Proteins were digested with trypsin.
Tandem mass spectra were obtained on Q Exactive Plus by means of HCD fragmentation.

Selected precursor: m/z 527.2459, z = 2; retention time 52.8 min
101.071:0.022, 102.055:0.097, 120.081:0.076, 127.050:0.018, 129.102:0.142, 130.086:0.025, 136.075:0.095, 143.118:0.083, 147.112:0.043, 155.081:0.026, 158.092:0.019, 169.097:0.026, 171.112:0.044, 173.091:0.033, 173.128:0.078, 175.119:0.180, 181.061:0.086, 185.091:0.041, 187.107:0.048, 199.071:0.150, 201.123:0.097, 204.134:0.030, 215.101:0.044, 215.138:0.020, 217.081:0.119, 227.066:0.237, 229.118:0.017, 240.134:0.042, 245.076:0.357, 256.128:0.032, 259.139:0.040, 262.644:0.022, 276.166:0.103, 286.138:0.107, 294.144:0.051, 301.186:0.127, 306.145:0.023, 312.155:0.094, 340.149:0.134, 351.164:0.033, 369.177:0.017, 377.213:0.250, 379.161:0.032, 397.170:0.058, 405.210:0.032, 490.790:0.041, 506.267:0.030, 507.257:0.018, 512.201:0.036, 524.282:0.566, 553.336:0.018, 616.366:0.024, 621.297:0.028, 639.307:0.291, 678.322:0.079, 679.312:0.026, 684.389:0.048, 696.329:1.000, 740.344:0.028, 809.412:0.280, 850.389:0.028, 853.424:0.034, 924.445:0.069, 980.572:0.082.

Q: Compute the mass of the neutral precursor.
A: Result 1052.477 Da; calc: (m/z − 1.00728) × 2.

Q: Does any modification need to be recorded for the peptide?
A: Modifications to report: none.

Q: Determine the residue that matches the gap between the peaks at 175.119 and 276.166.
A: The difference is 101.047, which corresponds to threonine (T), residue mass 101.048.

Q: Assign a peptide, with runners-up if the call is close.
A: EDLGDFTTR
Match probability: 0.99
Competing matches: none close

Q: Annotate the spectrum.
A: 102.055 is a1 | 120.081 is immonium F | 143.118 is int LG-CO | 158.092 is y1-NH3 | 171.112 is int LG | 175.119 is y1 | 201.123 is int DL-CO | 217.081 is a2 | 227.066 is b2-H2O | 229.118 is int DL | 245.076 is b2 | 259.139 is y2-NH3 | 262.644 is y4^2 | 276.166 is y2 | 286.138 is int DLG | 340.149 is b3-H2O | 377.213 is y3 | 397.170 is b4-H2O | 405.210 is y7^2 | 506.267 is y4-H2O | 507.257 is y4-NH3 | 512.201 is b5-H2O | 524.282 is y4 | 621.297 is y5-H2O | 639.307 is y5 | 678.322 is y6-H2O | 696.329 is y6 | 809.412 is y7 | 924.445 is y8